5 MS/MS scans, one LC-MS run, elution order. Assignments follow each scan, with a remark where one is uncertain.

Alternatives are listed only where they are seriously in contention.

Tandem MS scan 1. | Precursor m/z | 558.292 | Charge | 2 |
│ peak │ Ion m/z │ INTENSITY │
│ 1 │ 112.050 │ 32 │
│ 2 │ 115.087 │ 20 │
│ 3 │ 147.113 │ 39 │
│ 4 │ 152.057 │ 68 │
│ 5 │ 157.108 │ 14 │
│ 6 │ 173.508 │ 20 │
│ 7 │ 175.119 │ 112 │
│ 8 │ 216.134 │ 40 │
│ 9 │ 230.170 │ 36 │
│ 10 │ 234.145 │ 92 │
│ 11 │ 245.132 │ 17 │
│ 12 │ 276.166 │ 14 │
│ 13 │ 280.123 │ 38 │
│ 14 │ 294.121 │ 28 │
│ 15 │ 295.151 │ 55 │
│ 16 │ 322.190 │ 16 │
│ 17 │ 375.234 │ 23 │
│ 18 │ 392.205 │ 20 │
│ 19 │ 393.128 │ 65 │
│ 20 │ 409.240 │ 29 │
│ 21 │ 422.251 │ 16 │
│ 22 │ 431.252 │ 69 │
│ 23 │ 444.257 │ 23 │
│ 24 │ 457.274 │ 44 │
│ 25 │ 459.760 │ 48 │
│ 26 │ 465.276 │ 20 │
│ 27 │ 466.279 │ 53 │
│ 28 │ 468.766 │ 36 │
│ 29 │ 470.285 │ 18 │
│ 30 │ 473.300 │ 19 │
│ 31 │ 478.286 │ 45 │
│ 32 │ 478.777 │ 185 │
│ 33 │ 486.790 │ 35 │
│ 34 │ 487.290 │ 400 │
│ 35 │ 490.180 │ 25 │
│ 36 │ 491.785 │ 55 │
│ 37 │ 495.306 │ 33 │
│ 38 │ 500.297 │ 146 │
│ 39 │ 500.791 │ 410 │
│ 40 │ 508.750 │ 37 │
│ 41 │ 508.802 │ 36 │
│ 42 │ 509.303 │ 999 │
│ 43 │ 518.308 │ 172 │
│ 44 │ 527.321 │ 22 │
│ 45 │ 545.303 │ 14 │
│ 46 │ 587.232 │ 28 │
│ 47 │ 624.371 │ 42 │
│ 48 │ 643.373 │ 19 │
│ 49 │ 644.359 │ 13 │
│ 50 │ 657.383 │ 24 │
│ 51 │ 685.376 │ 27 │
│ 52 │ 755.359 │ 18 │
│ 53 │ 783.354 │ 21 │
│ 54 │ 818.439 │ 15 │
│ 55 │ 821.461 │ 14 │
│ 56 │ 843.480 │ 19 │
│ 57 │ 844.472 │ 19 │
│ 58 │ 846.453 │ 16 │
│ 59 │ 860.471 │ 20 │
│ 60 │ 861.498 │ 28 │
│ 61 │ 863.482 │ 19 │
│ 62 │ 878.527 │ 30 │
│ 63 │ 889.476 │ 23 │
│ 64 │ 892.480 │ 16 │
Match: [+229.1629]-SRTS[+79.9663]VTR
Probability: 90%
Other possibilities: [+229.1629]-SRT[+79.9663]SVTR (confidence 5%)
Identified fragments (top candidate):
y1-H2O+	157.108
y1+	175.119
whole tag	230.170
y2+	276.166
b4-H3PO4++	322.190
y3+	375.234
b6-H3PO4++	422.251
y4-H3PO4+	444.257
b2+	473.300
p-H3PO4++	509.303
y5-H3PO4+	545.303
b4-H3PO4+	643.373
b6-H3PO4+	843.480
b6-H3PO4+ 13C	844.472

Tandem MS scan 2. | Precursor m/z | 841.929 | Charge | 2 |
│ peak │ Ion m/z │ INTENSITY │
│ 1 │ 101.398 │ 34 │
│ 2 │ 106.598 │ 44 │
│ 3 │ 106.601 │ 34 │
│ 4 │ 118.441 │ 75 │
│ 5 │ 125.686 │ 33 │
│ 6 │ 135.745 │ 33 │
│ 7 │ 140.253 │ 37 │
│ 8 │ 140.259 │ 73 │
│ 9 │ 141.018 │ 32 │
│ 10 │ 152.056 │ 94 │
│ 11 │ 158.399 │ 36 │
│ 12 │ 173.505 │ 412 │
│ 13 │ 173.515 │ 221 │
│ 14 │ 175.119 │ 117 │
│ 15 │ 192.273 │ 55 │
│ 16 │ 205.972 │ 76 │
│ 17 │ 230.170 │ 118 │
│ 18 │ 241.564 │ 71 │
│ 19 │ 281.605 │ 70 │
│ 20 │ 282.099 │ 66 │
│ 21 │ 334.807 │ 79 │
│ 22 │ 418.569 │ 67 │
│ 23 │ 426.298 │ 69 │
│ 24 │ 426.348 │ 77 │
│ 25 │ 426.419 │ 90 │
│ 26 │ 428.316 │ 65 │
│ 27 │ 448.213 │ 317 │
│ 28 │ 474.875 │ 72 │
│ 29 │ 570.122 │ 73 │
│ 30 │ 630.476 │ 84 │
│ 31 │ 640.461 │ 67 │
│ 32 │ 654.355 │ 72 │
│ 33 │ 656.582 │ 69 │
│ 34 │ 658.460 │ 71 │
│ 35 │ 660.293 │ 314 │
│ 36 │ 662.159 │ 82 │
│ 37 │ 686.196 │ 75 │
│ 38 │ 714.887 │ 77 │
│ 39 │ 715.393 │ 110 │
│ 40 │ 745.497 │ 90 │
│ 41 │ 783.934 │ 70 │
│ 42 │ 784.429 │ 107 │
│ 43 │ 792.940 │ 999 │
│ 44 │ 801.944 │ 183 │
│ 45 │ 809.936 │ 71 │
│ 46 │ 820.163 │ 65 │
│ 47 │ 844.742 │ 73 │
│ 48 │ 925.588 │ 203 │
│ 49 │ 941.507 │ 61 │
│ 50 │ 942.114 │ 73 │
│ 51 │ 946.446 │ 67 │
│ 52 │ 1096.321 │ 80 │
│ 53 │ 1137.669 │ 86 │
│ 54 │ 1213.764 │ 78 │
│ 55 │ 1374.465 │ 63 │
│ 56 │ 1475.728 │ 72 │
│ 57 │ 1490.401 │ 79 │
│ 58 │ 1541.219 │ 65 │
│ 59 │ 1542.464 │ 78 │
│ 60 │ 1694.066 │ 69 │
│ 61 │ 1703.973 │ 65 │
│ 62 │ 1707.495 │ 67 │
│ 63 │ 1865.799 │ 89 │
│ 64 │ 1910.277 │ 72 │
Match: [+229.1629]-AK[+229.1629]SPT[+79.9663]PDGSER
Probability: 98%
Identified fragments:
y1+	175.119
whole tag	230.170
y4+	448.213
b2+	658.460
y6+	660.293
b3+	745.497
p-H3PO4++	792.940
b5-H3PO4+	925.588
b7-H3PO4+	1137.669

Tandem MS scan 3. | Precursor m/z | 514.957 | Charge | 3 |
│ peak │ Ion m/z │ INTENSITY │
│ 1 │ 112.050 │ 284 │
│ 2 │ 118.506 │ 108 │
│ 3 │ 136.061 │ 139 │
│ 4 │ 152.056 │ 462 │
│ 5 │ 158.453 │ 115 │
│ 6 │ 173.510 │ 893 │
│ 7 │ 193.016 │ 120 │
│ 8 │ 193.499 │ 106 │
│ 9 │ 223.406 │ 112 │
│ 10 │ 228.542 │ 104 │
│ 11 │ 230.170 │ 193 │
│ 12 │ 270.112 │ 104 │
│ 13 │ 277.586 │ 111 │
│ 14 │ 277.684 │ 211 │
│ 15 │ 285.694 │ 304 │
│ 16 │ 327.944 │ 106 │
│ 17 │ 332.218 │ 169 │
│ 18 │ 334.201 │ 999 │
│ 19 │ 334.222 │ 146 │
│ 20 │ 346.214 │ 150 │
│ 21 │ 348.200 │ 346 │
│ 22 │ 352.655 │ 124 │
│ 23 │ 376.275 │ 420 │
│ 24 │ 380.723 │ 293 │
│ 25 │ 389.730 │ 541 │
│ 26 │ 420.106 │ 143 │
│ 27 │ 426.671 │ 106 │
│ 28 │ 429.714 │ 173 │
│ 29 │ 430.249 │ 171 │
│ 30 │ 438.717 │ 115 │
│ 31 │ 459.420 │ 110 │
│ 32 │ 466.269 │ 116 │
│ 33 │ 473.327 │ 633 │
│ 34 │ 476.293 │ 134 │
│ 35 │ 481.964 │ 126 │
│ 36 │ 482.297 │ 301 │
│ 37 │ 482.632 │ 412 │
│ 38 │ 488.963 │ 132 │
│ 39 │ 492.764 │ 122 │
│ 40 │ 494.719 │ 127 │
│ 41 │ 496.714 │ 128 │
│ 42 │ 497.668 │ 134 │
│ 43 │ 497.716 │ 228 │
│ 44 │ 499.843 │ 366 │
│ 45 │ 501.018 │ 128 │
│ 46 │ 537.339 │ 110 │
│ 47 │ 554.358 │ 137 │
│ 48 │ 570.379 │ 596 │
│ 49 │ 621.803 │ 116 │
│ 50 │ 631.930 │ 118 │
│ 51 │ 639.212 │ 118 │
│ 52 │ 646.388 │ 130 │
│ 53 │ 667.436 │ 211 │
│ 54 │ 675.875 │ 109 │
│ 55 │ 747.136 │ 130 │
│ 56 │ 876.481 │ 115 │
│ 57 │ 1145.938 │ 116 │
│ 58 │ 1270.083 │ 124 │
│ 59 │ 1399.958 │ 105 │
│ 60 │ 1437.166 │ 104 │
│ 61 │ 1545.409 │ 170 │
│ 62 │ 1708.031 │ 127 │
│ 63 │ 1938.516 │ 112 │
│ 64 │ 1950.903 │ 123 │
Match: [+229.1629]-RVS[+79.9663]HSPPPK[+229.1629]
Probability: 98%
Identified fragments:
whole tag	230.170
b3-H3PO4++	277.684
y3++	285.694
y4++	334.222
b4-H3PO4++	346.214
y1+	376.275
b5-H3PO4++	389.730
b5-H2O++	429.714
b5++	438.717
y2+	473.327
p-H3PO4+++	482.297
p-H3PO4+++ 13C	482.632
b3-H3PO4+	554.358
y3+	570.379
y4+	667.436

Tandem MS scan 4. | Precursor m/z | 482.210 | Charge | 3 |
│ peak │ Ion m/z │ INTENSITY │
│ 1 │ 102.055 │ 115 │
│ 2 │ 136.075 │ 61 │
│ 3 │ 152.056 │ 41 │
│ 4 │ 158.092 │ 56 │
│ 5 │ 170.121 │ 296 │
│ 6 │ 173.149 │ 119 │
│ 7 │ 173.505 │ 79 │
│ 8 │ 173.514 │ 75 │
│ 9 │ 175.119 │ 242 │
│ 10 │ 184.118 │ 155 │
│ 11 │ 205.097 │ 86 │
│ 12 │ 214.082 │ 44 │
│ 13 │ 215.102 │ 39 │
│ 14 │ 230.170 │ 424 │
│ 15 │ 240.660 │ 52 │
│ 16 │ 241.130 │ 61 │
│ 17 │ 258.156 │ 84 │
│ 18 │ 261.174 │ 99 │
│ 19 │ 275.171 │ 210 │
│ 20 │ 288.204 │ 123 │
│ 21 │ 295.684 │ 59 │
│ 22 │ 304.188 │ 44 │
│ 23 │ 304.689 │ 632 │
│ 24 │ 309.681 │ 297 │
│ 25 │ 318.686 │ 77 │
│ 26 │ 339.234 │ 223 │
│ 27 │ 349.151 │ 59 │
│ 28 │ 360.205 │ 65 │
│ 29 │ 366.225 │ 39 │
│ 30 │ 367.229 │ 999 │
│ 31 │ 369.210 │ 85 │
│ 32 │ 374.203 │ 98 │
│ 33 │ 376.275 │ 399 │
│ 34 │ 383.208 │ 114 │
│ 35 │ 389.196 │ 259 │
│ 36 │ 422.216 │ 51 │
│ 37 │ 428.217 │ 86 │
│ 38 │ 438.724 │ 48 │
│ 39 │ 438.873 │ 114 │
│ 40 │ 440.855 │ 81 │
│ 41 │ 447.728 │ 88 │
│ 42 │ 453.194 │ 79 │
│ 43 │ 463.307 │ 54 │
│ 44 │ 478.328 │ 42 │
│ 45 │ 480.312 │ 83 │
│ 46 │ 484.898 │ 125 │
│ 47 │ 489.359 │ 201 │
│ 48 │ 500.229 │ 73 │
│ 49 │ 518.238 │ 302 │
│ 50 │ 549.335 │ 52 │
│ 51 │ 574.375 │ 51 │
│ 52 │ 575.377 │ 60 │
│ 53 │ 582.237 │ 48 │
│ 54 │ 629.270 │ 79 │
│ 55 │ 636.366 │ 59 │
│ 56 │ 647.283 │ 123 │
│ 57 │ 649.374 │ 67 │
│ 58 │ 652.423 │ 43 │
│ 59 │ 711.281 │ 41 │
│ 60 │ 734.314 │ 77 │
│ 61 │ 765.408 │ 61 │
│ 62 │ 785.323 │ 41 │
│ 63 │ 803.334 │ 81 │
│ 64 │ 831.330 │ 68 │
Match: [+229.1629]-HLS[+79.9663]SEEM[+15.9949]MR
Probability: 80%
Other possibilities: [+229.1629]-HLSS[+79.9663]EEMM[+15.9949]R (confidence 10%); [+229.1629]-HLSS[+79.9663]EEM[+15.9949]MR (confidence 5%)
Identified fragments (top candidate):
imm(E)	102.055
y1-NH3+	158.092
y1+	175.119
b1++	184.118
whole tag	230.170
b2++	240.660
b3-H3PO4++	275.171
b4-H3PO4++	318.686
a1+	339.234
b1+	367.229
b5-H3PO4++	383.208
y3-CH4SO+	389.196
b6-H3PO4++	447.728
y3+	453.194
b2+	480.312
y4-CH4SO+	518.238
b3-H3PO4+	549.335
y4+	582.237
b4-H3PO4+	636.366
y5-CH4SO+	647.283
y5+	711.281
y6-CH4SO+	734.314
b5-H3PO4+	765.408

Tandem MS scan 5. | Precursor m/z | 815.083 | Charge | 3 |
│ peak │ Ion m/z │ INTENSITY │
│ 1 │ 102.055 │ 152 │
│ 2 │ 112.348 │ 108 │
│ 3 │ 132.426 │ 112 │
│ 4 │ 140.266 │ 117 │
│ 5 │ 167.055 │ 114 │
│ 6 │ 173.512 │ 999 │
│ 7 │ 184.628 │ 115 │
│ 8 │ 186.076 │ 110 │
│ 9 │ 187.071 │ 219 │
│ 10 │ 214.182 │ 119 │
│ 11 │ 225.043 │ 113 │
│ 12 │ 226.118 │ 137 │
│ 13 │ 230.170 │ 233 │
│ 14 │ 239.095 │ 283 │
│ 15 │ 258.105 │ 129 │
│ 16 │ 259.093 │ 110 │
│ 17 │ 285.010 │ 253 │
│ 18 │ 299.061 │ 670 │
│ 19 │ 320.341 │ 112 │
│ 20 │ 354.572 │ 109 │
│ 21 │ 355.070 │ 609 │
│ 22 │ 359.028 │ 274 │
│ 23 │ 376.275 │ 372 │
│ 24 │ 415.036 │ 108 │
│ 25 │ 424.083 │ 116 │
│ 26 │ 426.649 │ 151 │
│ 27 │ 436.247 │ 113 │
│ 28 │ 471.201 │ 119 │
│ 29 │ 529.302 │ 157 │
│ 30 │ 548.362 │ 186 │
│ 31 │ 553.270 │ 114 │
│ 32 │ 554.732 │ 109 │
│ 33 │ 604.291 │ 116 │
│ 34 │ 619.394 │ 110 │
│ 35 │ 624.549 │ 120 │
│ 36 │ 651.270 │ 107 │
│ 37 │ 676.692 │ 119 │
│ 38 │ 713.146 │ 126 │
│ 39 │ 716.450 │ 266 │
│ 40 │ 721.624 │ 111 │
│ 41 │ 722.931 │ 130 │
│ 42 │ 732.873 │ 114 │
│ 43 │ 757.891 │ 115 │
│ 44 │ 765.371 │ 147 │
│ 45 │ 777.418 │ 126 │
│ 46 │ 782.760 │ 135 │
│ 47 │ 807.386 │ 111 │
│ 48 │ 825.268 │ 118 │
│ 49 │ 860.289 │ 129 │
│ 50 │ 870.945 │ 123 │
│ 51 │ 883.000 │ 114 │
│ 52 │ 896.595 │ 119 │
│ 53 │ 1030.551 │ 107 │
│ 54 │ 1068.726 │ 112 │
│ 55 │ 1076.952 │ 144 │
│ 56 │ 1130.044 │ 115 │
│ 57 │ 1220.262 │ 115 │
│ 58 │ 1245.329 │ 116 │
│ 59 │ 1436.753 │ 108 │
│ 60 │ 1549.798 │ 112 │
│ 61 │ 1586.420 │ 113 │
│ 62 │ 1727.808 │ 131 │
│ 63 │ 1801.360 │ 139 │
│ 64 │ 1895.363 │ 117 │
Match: [+229.1629]-K[+229.1629]PEEDSSSNQS[+79.9663]PAATK[+229.1629]
Probability: 55%
Other possibilities: [+229.1629]-K[+229.1629]PEEDSSS[+79.9663]NQSPAATK[+229.1629] (confidence 10%); [+229.1629]-K[+229.1629]PEEDSS[+79.9663]SNQSPAATK[+229.1629] (confidence 10%); [+229.1629]-K[+229.1629]PEEDS[+79.9663]SSNQSPAATK[+229.1629] (confidence 10%)
Identified fragments (top candidate):
imm(E)	102.055
whole tag	230.170
y1+	376.275
b5++	529.302
y3+	548.362
y4+	619.394
y5+	716.450
b11+	1727.808

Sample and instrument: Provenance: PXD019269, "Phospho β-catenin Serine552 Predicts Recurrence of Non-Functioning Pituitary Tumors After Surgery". This sample is of Homo sapiens origin. Protein cleavage by trypsin. Spectra from LTQ Orbitrap, fragmentation method HCD.